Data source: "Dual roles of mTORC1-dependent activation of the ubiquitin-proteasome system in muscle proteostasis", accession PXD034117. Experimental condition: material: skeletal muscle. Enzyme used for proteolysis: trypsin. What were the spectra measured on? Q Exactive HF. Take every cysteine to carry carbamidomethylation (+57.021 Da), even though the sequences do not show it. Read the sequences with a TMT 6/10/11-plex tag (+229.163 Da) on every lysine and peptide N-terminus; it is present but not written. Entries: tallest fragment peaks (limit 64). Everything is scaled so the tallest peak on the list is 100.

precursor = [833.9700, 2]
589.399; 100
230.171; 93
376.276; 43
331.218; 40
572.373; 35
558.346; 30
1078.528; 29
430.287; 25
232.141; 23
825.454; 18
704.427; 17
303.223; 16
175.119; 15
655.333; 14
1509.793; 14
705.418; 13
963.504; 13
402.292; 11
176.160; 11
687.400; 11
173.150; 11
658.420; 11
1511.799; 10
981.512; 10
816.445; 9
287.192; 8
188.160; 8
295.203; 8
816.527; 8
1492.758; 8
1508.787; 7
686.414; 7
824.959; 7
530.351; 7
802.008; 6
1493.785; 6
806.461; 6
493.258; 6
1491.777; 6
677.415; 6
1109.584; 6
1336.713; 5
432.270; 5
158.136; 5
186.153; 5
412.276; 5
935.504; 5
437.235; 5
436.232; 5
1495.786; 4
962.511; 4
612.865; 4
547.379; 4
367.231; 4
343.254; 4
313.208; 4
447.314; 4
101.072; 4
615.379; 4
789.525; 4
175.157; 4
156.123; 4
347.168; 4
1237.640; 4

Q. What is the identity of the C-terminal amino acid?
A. Lysine (K).

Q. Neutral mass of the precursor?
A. 1665.925 Da = 2 × (m/z − 1.00728).

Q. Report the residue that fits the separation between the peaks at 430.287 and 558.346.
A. Peak-to-peak difference 128.059; matches glutamine (Q), residue mass 128.059.

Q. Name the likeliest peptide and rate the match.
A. TVQFEEN[+0.9840]GRK
Confidence: 0.99
Lower-ranked matches: nothing close

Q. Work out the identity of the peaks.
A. 376.276 y1, 589.399 y3, 704.427 y4, 962.511 y6, 1109.584 y7, 1237.640 y8, 1336.713 y9, 331.218 b1, 430.287 b2, 558.346 b3, 705.418 b4, 963.504 b6, 1078.528 b7, 572.373 y3-17, 686.414 y4-18, 412.276 b2-18, 687.400 b4-18, 816.445 b5-18, 303.223 a1, 402.292 a2, 530.351 a3, 677.415 a4, 935.504 a6, 824.959 precursor-18(2+), 825.454 precursor-17(2+), 101.072 imm Q, 230.171 whole tag

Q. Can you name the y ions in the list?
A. y1, y3, y4, y6, y7, y8 and y9.